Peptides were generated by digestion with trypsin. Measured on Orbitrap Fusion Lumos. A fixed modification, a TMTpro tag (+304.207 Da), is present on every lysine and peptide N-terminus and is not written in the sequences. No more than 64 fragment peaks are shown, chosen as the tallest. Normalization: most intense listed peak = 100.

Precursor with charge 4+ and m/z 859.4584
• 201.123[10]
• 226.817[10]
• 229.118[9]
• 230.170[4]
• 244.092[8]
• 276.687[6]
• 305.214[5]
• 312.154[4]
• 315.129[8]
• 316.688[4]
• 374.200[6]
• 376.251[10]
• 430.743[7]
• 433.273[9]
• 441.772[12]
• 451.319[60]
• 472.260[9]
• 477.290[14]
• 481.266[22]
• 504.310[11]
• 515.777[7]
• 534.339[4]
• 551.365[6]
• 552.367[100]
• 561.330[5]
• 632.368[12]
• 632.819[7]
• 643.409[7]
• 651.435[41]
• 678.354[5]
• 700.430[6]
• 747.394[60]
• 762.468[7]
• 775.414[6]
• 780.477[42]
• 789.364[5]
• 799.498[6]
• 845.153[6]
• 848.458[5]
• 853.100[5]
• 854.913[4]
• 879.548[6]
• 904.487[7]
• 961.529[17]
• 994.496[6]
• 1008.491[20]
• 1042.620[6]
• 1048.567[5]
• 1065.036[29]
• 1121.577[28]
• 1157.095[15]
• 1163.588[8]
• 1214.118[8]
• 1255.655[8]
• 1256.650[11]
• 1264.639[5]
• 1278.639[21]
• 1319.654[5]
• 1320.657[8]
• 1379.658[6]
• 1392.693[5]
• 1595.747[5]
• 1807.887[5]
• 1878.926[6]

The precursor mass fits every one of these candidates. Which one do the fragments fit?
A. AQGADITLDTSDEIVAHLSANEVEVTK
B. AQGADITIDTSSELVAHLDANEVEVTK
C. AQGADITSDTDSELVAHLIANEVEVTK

Answer: C
Matching the b and y ions to the spectrum gives 17 for A, 17 for B and 26 for C.

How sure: 0.99
Ion assignments: {"201.123": "internal VT", "229.118": "internal DI", "244.092": "internal NE", "276.687": "y2(2+)", "305.214": "whole tag", "315.129": "internal ANE", "376.251": "b1", "451.319": "y1", "504.310": "b2", "552.367": "y2", "561.330": "b3", "632.368": "b4", "651.435": "y3", "747.394": "b5", "762.468": "y4-H2O", "780.477": "y4", "879.548": "y5", "961.529": "b7", "1008.491": "b17(2+)", "1048.567": "b8", "1065.036": "b18(2+)", "1121.577": "b19(2+)", "1157.095": "b20(2+)", "1163.588": "b9", "1214.118": "b21(2+)", "1264.639": "b10", "1278.639": "b22(2+)", "1319.654": "b23-NH3(2+)", "1379.658": "b11", "1392.693": "b24(2+)", "1595.747": "b13", "1807.887": "b15", "1878.926": "b16"}